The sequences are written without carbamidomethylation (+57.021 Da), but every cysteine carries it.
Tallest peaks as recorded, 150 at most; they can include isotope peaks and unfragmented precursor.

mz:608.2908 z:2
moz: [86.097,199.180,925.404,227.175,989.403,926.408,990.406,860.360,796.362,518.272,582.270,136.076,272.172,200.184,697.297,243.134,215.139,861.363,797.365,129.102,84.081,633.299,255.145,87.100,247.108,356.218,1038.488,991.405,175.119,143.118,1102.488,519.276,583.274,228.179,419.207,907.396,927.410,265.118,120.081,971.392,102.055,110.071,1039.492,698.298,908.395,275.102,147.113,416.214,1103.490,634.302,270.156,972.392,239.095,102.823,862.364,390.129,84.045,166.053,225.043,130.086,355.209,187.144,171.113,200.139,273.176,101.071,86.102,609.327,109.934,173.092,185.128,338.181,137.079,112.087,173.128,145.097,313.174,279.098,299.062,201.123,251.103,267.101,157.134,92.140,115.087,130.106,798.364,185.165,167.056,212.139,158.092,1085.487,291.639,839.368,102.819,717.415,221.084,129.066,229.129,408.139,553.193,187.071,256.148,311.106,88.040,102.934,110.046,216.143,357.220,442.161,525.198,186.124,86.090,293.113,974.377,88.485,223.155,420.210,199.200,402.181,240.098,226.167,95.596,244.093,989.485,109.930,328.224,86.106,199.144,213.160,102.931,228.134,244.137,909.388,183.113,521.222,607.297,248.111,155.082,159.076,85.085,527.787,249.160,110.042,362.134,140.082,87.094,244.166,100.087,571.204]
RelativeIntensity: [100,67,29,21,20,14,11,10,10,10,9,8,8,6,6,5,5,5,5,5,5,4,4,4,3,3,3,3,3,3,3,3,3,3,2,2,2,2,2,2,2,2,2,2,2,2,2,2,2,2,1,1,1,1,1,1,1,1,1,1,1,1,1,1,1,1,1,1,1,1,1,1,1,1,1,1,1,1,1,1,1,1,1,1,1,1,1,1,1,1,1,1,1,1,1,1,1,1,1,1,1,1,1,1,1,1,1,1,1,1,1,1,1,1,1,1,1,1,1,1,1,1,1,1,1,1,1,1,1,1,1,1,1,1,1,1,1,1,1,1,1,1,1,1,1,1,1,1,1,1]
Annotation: Imm-E-H2O 84.045 | Imm-L/I 86.097 | Imm-D 88.040 | Imm-E 102.055 | Imm-R-NH3 112.087 | Imm-Y 136.076 | Imm-Y+i 137.079 | y1-NH3 158.092 | y1 175.119 | a2 199.180 | a2+i 200.184 | IE-CO internal 215.139 | IE-CO internal+i 216.143 | b2 227.175 | b2+i 228.179 | IE internal 243.134 | IE internal+i 244.137 | YD-CO internal 251.103 | y2-NH3 255.145 | y2-NH3+i 256.148 | EY-CO internal 265.118 | y2 272.172 | y2+i 273.176 | EY-H2O internal 275.102 | YD internal 279.098 | y4^2 291.639 | EY internal 293.113 | YM(+15.99) internal 311.106 | a3 328.224 | y3-CH4SO 355.209 | b3 356.218 | b3+i 357.220 | EYD-H2O internal 390.129 | y3-NH3 402.181 | EYD internal 408.139 | y3 419.207 | y3+i 420.210 | YDY internal 442.161 | y4-CH4SO 518.272 | y4-CH4SO+i 519.276 | IEYD internal 521.222 | EYDY internal 571.204 | y4 582.270 | y4+i 583.274 | y5-CH4SO 633.299 | y5-CH4SO+i 634.302 | y5 697.297 | y5+i 698.298 | y6-CH4SO 796.362 | y6-CH4SO+i 797.365 | y6-CH4SO+2i 798.364 | y6 860.360 | y6+i 861.363 | y6+2i 862.364 | y7-CH4SO 925.404 | y7-CH4SO+i 926.408 | y7-CH4SO+2i 927.410 | y7-H2O 971.392 | y7-H2O+i 972.392 | y7 989.403 | y7+i 990.406 | y7+2i 991.405 | y8-CH4SO 1038.488 | y8-CH4SO+i 1039.492 | y8 1102.488 | y8+i 1103.490
Putative IDs:
  IIEYDYM(+15.99)PR (0.99)
Formula: C55H82N12O17S
Intensity explained: 85%
Bond coverage: 8 of 8
Source protein: LL-diaminopimelate aminotransferase (dapL, A3DK17)
Position in protein: 85-93
Species: Acetivibrio thermocellus
Neutral mass: 1214.567 Da

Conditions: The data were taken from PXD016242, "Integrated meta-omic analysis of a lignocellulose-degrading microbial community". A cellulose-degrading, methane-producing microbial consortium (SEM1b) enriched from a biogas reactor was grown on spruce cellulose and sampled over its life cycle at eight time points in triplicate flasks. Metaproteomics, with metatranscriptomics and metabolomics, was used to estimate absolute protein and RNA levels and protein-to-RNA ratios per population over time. Sample conditions: organism: SEM1b microbial consortium (Ruminiclostridium thermocellum, Coprothermobacter proteolyticus, Methanothermobacter thermautotrophicus and others); material: cells from culture; medium: spruce cellulose medium; time: 38 h. Proteolysis: trypsin. Spectra from Q Exactive, fragmentation method HCD.